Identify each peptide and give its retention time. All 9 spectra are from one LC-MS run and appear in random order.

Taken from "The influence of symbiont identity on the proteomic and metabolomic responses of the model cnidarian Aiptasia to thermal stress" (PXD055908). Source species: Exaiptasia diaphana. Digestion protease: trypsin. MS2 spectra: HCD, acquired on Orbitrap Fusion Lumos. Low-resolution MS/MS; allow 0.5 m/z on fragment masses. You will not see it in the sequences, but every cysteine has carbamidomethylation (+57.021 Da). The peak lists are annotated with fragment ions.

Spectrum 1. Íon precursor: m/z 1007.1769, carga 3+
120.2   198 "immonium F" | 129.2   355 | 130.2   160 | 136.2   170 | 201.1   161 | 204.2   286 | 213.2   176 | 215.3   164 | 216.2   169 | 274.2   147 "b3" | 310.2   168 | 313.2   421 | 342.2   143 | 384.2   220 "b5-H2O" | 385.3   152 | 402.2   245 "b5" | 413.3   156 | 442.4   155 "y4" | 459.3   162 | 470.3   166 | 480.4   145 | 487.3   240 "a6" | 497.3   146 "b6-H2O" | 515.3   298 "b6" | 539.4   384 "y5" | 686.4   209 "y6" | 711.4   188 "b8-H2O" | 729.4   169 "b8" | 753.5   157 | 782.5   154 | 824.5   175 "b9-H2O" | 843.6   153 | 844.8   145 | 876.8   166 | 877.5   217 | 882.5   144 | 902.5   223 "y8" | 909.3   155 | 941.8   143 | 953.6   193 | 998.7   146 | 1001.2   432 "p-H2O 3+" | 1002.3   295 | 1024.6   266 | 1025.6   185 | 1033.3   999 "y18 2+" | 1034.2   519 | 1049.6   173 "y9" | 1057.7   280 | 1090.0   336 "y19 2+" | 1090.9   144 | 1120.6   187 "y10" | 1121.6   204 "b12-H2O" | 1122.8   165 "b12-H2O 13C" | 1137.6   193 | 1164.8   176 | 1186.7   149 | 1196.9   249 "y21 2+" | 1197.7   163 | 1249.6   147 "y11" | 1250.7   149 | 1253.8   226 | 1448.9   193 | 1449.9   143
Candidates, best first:
1. SGEAGIITLIPSKPM[Oxidation]CVEAFSEFPPLGR	99%
tR = 70.9 min

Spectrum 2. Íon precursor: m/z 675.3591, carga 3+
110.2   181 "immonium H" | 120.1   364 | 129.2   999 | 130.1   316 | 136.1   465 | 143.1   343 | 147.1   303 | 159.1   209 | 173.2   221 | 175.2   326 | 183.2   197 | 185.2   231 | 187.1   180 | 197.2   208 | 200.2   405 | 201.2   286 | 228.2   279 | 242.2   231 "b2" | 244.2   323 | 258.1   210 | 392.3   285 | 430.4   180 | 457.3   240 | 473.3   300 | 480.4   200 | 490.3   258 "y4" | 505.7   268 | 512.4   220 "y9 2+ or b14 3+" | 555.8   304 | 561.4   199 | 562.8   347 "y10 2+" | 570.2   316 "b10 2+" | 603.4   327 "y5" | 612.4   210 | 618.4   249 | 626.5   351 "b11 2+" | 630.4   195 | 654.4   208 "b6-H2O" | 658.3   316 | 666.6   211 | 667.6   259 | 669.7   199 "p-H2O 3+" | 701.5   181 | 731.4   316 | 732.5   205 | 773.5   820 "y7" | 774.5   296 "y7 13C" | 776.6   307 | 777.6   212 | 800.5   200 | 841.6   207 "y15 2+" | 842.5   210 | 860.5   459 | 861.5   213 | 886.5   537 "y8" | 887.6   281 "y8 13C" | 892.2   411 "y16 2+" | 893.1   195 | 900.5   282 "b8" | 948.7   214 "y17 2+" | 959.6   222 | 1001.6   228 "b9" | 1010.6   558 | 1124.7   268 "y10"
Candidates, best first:
1. KLTEAEIDTHLVAIAERD	99%
tR = 47.2 min

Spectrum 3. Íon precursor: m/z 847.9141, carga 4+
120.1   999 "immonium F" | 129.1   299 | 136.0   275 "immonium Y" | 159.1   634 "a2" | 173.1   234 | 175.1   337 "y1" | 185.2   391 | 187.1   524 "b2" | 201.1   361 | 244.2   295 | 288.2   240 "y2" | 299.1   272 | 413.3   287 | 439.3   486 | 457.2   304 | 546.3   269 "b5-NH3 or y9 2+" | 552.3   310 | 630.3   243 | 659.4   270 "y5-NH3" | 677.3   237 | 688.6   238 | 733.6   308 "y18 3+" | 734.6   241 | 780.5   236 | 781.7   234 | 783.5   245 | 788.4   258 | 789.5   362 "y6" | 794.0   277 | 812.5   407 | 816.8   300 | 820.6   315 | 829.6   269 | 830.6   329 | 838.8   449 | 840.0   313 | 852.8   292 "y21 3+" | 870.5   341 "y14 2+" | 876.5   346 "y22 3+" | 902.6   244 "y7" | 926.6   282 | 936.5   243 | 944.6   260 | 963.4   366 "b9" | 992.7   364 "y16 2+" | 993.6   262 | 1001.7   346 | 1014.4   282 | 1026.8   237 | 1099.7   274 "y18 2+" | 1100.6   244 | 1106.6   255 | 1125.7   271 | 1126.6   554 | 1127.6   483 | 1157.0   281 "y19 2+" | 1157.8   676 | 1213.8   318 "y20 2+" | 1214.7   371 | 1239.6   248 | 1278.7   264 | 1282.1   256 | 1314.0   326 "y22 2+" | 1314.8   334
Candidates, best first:
1. DAFDNSIAELDTLDEDKYKDSTLIM[Oxidation]QLLR	99%
tR = 81.5 min

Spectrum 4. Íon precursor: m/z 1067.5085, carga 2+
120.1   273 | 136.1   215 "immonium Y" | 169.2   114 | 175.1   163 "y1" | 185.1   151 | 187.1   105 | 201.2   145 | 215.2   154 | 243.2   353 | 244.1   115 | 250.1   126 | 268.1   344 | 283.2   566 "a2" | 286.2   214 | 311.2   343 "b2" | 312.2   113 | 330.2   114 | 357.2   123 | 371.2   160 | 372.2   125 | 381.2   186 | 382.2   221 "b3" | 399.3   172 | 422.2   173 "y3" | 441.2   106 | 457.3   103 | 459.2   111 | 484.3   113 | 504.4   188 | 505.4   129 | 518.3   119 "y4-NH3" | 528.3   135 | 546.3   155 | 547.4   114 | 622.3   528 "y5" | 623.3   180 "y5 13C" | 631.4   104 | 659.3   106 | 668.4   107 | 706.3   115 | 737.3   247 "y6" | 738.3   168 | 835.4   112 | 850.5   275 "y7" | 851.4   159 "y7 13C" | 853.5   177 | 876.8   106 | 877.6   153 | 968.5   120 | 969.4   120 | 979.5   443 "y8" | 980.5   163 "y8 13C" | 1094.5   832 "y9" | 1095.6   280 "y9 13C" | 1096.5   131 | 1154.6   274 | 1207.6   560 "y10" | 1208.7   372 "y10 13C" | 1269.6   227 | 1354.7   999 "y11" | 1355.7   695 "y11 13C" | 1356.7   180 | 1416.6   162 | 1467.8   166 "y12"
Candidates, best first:
1. FYAPSTIFIDEIDSICSR	99%
tR = 79.1 min

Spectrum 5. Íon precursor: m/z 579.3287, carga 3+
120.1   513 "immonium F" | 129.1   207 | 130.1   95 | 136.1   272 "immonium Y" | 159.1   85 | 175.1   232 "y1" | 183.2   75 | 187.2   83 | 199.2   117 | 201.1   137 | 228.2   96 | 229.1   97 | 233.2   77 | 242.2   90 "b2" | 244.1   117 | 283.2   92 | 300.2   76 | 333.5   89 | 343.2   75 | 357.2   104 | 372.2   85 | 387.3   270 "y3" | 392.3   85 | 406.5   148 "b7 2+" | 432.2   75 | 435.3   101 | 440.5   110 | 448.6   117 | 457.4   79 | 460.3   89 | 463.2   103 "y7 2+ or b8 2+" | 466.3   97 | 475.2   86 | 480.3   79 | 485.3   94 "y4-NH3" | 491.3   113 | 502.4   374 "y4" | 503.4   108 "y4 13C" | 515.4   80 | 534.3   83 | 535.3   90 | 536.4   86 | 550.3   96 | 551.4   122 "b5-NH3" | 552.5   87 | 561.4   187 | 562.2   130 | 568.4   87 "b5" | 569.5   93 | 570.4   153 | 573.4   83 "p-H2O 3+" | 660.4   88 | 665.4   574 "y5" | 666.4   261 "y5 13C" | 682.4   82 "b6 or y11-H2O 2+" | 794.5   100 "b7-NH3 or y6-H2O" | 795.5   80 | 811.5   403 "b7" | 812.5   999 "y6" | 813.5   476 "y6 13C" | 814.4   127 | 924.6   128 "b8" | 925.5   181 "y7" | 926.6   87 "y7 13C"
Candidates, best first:
1. LKINVNEIFYDLVR	99%
tR = 69.9 min

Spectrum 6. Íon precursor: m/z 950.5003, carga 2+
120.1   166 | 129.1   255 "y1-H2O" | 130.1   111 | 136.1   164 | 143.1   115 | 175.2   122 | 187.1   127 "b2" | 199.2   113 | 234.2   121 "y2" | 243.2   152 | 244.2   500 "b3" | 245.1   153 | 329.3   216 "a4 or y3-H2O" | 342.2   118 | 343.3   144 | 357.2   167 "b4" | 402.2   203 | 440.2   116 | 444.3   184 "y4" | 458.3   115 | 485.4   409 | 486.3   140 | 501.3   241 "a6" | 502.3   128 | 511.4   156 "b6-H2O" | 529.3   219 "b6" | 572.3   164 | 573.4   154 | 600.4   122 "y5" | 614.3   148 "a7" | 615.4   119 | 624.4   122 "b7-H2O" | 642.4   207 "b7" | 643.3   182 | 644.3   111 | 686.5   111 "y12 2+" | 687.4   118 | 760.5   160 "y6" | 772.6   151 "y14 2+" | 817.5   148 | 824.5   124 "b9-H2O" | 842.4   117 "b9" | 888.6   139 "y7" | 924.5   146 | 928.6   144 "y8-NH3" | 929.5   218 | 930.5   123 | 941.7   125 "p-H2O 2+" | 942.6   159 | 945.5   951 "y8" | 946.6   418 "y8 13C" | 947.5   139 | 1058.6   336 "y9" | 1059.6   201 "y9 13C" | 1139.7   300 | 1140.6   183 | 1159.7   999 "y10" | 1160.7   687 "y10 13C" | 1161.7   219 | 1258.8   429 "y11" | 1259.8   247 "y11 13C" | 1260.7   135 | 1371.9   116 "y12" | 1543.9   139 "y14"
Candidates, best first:
1. DAGIGDLVTIGQCRPLSK	99%
tR = 55.1 min

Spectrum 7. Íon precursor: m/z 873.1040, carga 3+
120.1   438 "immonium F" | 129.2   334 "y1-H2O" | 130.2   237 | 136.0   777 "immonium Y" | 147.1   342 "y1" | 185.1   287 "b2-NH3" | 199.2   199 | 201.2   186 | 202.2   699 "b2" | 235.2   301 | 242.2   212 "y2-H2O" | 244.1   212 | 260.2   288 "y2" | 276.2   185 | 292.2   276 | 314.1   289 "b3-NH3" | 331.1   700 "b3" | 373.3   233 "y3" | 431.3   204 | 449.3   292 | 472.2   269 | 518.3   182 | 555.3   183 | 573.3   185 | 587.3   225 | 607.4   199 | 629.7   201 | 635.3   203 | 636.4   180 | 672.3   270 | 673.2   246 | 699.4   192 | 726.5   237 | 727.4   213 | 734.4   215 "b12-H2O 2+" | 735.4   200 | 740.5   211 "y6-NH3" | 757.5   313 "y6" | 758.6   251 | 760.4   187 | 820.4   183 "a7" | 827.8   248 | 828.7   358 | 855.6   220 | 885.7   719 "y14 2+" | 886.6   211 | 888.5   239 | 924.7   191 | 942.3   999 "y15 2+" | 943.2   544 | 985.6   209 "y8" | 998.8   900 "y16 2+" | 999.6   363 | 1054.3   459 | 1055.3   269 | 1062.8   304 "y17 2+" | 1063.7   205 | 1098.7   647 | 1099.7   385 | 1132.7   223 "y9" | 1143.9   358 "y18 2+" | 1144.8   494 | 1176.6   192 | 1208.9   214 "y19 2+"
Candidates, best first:
1. SNEYQLIDCAQYFLDRVEIIK	99%
tR = 79.8 min

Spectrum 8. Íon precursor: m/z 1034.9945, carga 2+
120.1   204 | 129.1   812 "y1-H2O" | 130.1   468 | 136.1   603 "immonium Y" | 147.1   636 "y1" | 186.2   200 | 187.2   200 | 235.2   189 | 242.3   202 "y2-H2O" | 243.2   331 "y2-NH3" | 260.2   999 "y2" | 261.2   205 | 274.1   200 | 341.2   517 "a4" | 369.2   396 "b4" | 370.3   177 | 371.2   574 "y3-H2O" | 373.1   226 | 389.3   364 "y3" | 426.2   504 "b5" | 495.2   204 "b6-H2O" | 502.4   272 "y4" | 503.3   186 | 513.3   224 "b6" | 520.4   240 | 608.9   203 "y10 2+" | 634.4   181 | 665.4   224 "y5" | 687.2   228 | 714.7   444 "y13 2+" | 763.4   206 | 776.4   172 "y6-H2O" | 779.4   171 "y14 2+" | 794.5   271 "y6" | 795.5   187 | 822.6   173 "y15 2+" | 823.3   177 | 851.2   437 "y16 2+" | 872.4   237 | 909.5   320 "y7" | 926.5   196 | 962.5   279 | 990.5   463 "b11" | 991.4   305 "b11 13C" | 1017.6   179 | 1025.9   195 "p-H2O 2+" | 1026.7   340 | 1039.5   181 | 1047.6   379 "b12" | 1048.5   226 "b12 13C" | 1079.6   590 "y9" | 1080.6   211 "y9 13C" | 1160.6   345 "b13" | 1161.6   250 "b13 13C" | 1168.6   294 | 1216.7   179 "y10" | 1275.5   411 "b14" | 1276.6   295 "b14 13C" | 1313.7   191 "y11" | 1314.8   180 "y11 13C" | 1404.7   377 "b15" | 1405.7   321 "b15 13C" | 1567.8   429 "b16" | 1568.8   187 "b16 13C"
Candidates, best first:
1. [Gln->pyro-Glu]-QSGLGSEGGPHGIDEYLELK	99%
tR = 61.3 min

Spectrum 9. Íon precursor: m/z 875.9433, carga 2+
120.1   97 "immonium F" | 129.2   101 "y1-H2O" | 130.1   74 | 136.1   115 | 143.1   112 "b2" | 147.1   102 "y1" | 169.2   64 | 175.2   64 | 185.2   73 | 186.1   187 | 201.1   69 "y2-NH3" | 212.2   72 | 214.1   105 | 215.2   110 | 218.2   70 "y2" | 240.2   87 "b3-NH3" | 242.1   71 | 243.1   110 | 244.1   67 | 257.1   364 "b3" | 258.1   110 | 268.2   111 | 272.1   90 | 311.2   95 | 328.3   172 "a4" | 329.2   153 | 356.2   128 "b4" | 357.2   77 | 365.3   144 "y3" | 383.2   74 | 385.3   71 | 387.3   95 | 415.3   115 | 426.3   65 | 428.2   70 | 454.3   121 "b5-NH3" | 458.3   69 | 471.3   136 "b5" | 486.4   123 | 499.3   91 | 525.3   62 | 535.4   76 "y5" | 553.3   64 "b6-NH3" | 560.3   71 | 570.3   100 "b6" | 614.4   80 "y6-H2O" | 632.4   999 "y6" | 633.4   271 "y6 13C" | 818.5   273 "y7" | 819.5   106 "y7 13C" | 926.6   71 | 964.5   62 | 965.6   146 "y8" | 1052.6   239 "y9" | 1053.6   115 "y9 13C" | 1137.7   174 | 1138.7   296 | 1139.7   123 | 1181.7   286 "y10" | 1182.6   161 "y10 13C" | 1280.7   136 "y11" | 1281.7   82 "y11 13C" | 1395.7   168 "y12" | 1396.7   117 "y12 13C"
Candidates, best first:
1. AANVDVESFWPGLFAK	99%
tR = 72.1 min